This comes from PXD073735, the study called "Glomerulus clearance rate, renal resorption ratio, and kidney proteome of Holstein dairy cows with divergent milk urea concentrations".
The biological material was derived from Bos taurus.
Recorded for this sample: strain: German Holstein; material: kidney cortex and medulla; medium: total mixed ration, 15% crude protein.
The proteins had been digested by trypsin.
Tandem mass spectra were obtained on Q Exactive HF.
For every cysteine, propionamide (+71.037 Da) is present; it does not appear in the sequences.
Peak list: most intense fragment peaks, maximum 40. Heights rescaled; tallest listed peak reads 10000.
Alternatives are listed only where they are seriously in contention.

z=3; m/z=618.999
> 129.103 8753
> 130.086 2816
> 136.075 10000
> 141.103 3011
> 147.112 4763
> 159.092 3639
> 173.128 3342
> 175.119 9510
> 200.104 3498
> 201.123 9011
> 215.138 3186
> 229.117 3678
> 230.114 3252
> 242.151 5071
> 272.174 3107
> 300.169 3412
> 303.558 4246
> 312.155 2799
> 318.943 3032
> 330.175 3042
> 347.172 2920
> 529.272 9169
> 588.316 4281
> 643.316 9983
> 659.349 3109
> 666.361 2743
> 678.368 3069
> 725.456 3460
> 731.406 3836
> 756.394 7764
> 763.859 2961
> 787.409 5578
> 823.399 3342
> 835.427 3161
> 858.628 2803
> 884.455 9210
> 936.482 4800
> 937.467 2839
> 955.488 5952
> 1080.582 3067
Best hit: IQAQFAQLAQLNPQER (confidence 0.99)
Mods: none
Intensity explained: 40%
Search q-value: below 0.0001
Neutral mass: 1853.975 Da
Residues the ladder does not order: I1-Q2, A3-F5, P13-E15
Peaks accounted for:
* 175.12 = y1
* 529.27 = y4
* 643.32 = y5
* 756.39 = y6
* 884.46 = y7
* 955.49 = y8
* 242.15 = b2
* 588.32 = b5
* 659.35 = b6
* 787.41 = b7
* 937.47 = y8-H2O
* 347.17 = int(AQF)